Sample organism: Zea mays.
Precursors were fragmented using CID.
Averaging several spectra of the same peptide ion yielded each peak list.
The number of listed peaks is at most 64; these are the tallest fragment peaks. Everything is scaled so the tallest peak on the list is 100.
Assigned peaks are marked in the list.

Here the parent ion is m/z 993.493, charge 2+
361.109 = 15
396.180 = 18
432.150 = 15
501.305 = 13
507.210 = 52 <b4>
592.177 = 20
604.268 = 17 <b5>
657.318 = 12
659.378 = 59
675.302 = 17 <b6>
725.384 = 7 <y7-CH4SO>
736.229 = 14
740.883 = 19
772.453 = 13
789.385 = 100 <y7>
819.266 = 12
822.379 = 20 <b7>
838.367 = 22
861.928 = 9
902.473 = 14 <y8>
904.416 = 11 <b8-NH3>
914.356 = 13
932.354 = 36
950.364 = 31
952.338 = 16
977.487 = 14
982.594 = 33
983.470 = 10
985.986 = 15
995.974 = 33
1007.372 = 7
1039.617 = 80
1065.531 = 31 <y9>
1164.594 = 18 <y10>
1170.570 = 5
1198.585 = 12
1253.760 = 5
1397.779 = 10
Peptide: TYNQPAFVYIPM[Oxidation]AGELR - strong
Modifications: oxidation on M12 | Theoretical neutral mass: 1984.9717 Da | Residues whose order the peaks leave open: T1-Q4, P11-R17